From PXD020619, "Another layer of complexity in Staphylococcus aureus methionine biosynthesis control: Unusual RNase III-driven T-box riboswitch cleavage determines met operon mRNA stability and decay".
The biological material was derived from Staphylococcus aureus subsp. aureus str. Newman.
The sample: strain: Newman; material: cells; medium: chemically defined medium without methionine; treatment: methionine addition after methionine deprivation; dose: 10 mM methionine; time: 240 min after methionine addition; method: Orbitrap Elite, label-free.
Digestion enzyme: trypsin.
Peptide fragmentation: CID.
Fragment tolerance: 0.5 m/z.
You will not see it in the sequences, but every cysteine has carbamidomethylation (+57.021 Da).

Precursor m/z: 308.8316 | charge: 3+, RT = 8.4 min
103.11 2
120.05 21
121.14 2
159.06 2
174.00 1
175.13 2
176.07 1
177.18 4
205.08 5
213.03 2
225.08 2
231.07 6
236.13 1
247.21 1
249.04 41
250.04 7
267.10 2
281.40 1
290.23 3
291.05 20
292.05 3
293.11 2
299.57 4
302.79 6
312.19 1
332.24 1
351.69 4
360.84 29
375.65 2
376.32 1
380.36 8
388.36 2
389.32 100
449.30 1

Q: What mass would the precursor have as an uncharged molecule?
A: That works out to 923.473 Da: (m/z − 1.00728) × 3.

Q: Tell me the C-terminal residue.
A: Arginine [R].

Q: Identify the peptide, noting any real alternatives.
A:
1. FGGTLHHR (firm)

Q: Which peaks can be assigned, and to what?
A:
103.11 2 none
120.05 21 imm. F
121.14 2 none
159.06 2 none
174.00 1 none
175.13 2 y_1
176.07 1 none
177.18 4 a_2
205.08 5 b_2
213.03 2 none
225.08 2 none
231.07 6 none
236.13 1 none
247.21 1 none
249.04 41 none
250.04 7 none
267.10 2 none
281.40 1 none
290.23 3 none
291.05 20 none
292.05 3 none
293.11 2 none
299.57 4 none
302.79 6 none
312.19 1 none
332.24 1 none
351.69 4 none
360.84 29 y_6++
375.65 2 none
376.32 1 none
380.36 8 y_7-H2O++
388.36 2 none
389.32 100 y_7++
449.30 1 none

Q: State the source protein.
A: succinate dehydrogenase (sdhA, A0A0H3K851), residues 116 to 123.